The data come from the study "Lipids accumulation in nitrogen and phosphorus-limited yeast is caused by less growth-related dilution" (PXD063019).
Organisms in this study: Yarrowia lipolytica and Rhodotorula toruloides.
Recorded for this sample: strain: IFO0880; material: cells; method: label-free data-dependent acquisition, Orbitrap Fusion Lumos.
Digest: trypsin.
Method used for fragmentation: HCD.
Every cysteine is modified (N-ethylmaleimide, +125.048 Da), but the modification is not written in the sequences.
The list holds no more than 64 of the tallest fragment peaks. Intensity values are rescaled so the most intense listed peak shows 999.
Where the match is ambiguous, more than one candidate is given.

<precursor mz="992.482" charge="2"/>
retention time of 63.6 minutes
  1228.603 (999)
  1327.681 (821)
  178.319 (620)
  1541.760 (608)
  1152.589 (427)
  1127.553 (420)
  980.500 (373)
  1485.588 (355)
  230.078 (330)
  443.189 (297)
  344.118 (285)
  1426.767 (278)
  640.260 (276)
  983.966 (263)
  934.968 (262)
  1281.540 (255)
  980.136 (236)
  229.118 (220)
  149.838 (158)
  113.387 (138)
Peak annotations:
* 980.50 = y8+
* 1127.55 = y9+
* 1228.60 = y10+
* 1327.68 = y11+
* 1426.77 = y12+
* 1541.76 = y13+
* 934.97 = y16++
* 230.08 = b2+
* 344.12 = b3+
* 443.19 = b4+
* 640.26 = b6-NH3+
* 983.97 = precursor-NH3++
Suggested sequence: DNNVDVVTFGQYMRPTK
Confidence in the match: very high
Molecular formula: C86H134N24O28S
Residues whose order the peaks leave open: G10-K17